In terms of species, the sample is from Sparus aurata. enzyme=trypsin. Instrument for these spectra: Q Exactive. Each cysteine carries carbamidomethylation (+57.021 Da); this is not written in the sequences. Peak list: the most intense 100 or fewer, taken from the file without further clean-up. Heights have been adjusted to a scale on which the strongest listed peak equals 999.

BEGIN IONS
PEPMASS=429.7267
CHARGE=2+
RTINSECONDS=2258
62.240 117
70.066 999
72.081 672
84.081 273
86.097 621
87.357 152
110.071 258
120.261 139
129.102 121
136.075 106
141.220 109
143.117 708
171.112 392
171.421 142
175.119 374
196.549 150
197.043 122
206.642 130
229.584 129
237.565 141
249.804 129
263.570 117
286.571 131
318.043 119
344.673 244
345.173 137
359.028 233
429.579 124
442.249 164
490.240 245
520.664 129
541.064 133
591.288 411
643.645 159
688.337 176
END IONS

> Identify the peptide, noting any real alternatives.
AVPTWER [high]

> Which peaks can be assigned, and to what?
70.066 -> P immonium, 72.081 -> V immonium, 143.117 -> a2, 171.112 -> b2, 175.119 -> y1, 344.673 -> y5^2, 345.173 -> y5^2 isotope, 490.240 -> y3, 591.288 -> y4, 688.337 -> y5

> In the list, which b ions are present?
b2.

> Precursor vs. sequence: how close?
Calc. m/z 429.7271, error -0.8 ppm.

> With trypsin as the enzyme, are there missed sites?
No site was missed.